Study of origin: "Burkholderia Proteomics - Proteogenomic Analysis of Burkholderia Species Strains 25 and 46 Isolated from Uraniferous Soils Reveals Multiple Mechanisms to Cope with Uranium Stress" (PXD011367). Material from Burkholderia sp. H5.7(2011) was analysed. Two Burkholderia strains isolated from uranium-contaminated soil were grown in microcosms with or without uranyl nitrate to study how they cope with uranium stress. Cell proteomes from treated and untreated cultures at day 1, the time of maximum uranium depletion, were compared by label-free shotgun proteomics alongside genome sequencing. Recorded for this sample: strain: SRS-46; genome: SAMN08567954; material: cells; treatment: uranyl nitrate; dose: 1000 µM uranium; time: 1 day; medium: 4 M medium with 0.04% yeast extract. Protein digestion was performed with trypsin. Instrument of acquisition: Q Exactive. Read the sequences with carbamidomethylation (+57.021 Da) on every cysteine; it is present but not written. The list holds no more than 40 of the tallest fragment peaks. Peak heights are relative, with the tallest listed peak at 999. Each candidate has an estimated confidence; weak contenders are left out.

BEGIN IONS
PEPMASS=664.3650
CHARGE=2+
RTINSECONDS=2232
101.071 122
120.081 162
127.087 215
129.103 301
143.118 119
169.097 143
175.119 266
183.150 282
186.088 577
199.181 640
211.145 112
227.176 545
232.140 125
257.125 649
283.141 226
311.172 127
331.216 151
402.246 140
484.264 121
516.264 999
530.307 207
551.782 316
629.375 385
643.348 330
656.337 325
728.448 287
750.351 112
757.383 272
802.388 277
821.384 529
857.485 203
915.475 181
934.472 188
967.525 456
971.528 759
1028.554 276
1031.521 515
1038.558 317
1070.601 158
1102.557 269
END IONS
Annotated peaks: 175.119 y1; 802.388 y7; 915.475 y8; 1028.554 y9; 283.141 b2-NH3; 101.071 imm(Q)
Rank 1: K[Carbamyl]QLIACLAPDR, probability 25%; or EARNEVARNLR, probability 15%
Measured neutral mass: 1326.715 Da